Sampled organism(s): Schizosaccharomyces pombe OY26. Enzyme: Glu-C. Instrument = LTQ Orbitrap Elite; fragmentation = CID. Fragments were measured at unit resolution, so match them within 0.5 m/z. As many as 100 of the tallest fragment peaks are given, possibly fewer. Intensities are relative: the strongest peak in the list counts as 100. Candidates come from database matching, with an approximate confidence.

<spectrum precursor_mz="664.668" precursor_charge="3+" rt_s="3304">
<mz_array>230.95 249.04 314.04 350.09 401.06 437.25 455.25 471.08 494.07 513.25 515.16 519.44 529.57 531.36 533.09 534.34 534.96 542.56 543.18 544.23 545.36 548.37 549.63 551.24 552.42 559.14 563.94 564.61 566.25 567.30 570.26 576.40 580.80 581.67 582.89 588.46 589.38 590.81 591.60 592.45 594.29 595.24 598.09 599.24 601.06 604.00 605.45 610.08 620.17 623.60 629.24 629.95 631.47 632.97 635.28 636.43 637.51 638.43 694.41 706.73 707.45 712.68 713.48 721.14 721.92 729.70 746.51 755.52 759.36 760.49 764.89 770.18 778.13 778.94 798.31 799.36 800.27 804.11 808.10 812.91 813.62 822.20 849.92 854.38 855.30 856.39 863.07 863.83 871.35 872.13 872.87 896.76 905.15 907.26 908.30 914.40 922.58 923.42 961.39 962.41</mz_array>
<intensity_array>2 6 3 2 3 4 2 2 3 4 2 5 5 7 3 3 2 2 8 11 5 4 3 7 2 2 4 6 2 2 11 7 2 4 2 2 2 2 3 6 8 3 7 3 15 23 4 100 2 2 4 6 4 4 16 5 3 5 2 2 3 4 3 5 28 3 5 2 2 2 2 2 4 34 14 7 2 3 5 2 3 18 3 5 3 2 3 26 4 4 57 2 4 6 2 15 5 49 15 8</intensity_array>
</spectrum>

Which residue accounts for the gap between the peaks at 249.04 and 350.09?
That is a gap of 101.05, so it matches threonine (T) (residue mass 101.05).

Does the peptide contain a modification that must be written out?
No, none.

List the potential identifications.
#1 AAAKSDSKLNVDQINSTTE: 0.99

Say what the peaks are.
872.87 b17²⁺ | 923.42 b18²⁺ | 863.83 b17-H2O²⁺ or b17-NH3²⁺ | 822.20 b16²⁺ | 635.28 y18-H2O³⁺ or y18-NH3³⁺ | 914.40 b18-NH3²⁺ or b18-H2O²⁺ | 601.06 b12²⁺ | 961.39 y18²⁺ | 544.23 b6 | 551.24 y5 | 249.04 y2 | 545.36 b6 13C | 350.09 y3 | 552.42 y5 13C | 759.36 b8

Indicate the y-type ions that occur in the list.
y2, y3, y5 and y18.

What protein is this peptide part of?
CRAL-TRIO domain-containing protein C23B6.04c (SPCC23B6.04c, Q9UU99), residues 179 to 197.

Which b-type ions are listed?
b6, b8, b12, b16, b17 and b18.

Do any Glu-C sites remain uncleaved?
None present.